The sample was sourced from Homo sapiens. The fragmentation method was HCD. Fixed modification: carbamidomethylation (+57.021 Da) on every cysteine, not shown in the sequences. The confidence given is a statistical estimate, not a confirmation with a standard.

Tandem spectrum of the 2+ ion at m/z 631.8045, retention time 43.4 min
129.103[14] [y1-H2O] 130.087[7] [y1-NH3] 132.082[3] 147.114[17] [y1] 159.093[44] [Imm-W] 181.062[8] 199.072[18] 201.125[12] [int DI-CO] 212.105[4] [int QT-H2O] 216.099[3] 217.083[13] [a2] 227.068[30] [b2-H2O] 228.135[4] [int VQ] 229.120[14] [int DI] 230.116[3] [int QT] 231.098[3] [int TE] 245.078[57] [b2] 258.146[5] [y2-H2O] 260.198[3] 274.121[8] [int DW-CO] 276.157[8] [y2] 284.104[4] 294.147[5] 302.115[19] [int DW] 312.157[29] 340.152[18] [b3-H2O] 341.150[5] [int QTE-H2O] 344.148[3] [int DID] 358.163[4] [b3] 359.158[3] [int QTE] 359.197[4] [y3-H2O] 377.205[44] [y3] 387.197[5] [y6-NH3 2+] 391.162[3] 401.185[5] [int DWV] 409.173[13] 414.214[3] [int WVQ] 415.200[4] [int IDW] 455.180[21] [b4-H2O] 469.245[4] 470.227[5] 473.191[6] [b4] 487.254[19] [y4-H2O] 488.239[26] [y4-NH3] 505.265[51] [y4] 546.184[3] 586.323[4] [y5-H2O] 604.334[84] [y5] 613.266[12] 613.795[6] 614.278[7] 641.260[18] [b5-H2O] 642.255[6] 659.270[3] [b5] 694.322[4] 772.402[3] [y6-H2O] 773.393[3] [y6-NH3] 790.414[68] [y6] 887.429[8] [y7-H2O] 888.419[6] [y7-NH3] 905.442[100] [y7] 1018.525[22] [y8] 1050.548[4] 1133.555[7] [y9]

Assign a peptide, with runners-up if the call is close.
EDIDWVQTEK
ID confidence: secure, 99%
Alternative assignments: none found

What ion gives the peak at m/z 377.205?
At m/z 377.205 the ion is y3, which denotes the last 3 residues (TEK), charge 1+.

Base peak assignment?
The peak at m/z 905.442 is assigned to y7, which represents the last 7 residues (DWVQTEK), charge 1+.